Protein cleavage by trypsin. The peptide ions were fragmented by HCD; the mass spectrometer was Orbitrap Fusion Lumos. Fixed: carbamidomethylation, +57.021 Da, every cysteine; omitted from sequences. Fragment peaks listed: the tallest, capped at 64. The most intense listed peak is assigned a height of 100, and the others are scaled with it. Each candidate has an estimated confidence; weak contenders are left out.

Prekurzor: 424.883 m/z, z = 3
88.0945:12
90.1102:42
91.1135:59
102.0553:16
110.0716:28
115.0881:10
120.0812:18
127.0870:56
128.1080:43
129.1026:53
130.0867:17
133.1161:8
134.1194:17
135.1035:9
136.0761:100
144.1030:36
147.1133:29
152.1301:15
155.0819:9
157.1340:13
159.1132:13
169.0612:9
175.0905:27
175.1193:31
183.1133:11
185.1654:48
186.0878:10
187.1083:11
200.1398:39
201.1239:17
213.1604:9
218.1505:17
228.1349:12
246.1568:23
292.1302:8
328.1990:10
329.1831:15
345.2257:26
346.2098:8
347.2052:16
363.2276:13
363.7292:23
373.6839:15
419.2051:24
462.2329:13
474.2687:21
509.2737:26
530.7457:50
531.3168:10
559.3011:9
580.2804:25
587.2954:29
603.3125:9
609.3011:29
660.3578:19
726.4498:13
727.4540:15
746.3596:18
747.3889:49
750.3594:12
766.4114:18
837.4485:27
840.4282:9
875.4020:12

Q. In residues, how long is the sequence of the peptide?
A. The peptide is 11 residues long.

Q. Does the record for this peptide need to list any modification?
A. Negative.

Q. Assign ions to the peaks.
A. {"y1 +R": 175.1193, "y2 +A": 246.1568, "y3 +T": 347.2052, "y4 +D": 462.2329, "y5 +F": 609.3011, "y6 +H": 746.3596, "y6(2+)": 373.6839, "y7 +E": 875.4020, "y9(2+) +GQ": 530.7457, "y10(2+) +V": 580.2804, "b2 +IV": 213.1604, "b5-H2O": 509.2737, "a2": 185.1654, "prec-NH3(3+)": 419.2051, "E immonium": 102.0553, "H immonium": 110.0716, "F immonium": 120.0812}

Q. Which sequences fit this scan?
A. IVGQEHFDTAR, probability 99%

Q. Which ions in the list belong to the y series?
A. y1, y2, y3, y4, y5, y6, y7, y9 and y10.

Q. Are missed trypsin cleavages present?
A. It has none.

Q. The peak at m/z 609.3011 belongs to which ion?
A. The identity of the m/z 609.3011 peak is y5: the last 5 residues (FDTAR), charge 1+.